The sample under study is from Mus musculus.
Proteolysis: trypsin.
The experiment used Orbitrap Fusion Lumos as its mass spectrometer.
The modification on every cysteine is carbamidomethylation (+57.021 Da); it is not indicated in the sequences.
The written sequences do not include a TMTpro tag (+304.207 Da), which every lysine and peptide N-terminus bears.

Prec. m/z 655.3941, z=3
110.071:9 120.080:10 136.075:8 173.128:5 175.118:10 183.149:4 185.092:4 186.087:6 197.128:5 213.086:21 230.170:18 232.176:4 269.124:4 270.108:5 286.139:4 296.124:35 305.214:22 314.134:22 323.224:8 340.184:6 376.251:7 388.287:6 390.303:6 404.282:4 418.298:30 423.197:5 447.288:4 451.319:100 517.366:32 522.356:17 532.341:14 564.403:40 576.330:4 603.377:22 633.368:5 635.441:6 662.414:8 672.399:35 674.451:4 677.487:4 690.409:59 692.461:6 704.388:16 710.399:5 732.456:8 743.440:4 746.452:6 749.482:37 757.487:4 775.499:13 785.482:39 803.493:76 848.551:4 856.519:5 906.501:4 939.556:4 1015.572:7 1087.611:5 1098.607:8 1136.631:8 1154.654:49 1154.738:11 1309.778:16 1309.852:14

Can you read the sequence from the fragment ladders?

Precursor m/z = 655.3941, charge = 3+, neutral mass = 1963.160 Da.

Take water plus a proton (19.018) as the start and read the y series from the C-terminus:
y1 451.319: +432.301 = K(+304.21)
y2 564.403: +113.084 = L/I
y3 692.461: +128.058 = Q
y4 749.482: +57.021 = G
y5 848.551: +99.069 = V
Difference between MH+ and the last y ion: 1115.62 = a gap, left open

b series read N-terminus first; origin at a proton (1.007):
b1 418.298: +417.291 = L/I with the terminal +304.21
b2 532.341: +114.043 = N
b3 603.377: +71.036 = A
b4 690.409: +87.032 = S
b5 803.493: +113.084 = L/I
b7 1015.572: +212.079 = tentatively D + P, order unknown

Between the cleavages of b 1015.572 and y 848.551, by the precursor mass: 101.05 = T

Putting the steps together: LNASL{212.079}TVGQLK. This is not a full sequence. Leu and Ile weigh the same, so both are written L.

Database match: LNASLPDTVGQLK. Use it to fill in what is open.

- PD: calculated 212.080, observed 212.079
Whole peptide: calculated 1963.160 Da, measured 1963.160.

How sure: 0.99
Matched peaks: 185.092 int. PD-CO | 186.087 int. NA | 213.086 int. PD | 296.124 int. PDT-H2O | 305.214 cleaved tag | 314.134 int. PDT | 390.303 a1 | 418.298 b1 | 451.319 y1 | 532.341 b2 | 564.403 y2 | 603.377 b3 | 662.414 a4 | 672.399 b4-H2O | 674.451 y3-H2O | 690.409 b4 | 692.461 y3 | 732.456 y4-NH3 | 749.482 y4 | 775.499 a5 | 785.482 b5-H2O | 803.493 b5 | 848.551 y5 | 1015.572 b7 | 1098.607 b8-H2O